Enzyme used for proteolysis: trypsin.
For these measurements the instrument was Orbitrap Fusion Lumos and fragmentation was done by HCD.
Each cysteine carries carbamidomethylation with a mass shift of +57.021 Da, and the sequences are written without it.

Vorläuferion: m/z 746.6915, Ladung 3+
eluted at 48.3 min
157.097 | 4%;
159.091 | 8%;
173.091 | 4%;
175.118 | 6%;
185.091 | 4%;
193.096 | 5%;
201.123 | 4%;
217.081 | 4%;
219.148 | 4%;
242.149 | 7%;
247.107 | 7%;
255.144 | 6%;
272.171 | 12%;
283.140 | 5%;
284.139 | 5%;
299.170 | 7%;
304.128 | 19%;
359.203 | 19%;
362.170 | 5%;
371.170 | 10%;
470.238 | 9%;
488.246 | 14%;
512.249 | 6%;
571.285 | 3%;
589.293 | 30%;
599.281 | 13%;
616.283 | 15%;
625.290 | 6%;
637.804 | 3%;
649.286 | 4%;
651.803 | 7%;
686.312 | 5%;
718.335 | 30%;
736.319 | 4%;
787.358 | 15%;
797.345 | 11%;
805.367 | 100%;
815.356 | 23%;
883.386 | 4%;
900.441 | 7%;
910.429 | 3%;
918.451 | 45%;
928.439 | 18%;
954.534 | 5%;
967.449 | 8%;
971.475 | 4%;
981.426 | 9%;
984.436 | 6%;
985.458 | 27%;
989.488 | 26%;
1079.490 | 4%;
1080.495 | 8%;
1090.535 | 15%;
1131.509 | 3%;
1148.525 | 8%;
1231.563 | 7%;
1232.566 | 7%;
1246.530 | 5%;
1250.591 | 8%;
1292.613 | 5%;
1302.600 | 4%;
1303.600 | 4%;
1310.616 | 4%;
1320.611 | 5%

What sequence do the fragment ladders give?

The 3+ precursor at m/z 746.6915 corresponds to a neutral mass of 2237.053 Da.

Reading the y ions from the C-terminus, with water plus a proton (19.018) as the start:
y1 175.118: +156.100 = R
y2 272.171: +97.053 = P
y3 359.203: +87.032 = S
y4 488.246: +129.043 = E
y5 589.293: +101.047 = T
y6 718.335: +129.042 = E
y7 805.367: +87.032 = S
y8 918.451: +113.084 = L/I
y9 989.488: +71.037 = A
y10 1090.535: +101.047 = T
y12 1310.616: +220.081 = a gap consistent with G + Y
Remainder from the last y ion to MH+: 927.44 = a gap, left open

Here is the b series, read from the N-terminus and starting from a proton (1.007):
b2 185.091: +184.084 = a gap consistent with P + S
b3 371.170: +186.079 = W
b4 470.238: +99.068 = V
b5 599.281: +129.043 = E
b6 686.312: +87.031 = S
b7 815.356: +129.044 = E
b8 928.439: +113.083 = L/I
b9 985.458: +57.019 = G
b10 1148.525: +163.067 = Y
b12 1320.611: +172.086 = a gap consistent with A + T

What the steps support is <184.084>WVESELGYTALSETESPR; they leave the rest open. Each L may be isoleucine.

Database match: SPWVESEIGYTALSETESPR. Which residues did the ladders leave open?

184.084 Da is SP, whose residues add up to 184.085.
Total: 2237.049 Da calculated, 2237.053 Da from the precursor.

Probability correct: 0.99
Annotated peaks:
805.367: y_7
918.451: y_8
589.293: y_5
718.335: y_6
985.458: b_9
989.488: y_9
815.356: b_7
359.203: y_3
928.439: b_8
787.358: y_7-H2O
1090.535: y_10
488.246: y_4
599.281: b_5
272.171: y_2
797.345: b_7-H2O
371.170: b_3
470.238: b_4
967.449: b_9-H2O
1148.525: b_10
159.091: imm. W
1232.566: b_11-H2O isotope
1231.563: b_11-H2O
900.441: y_8-H2O
512.249: internal PWVE
175.118: y_1
255.144: y_2-NH3
1292.613: y_12-H2O
1320.611: b_12
284.139: internal PW
686.312: b_6
1310.616: y_12
971.475: y_9-H2O
1303.600: b_12-H2O isotope
185.091: b_2
157.097: a_2
1302.600: b_12-H2O
173.091: internal TA
201.123: internal LS
217.081: internal ES
910.429: b_8-H2O
571.285: y_5-H2O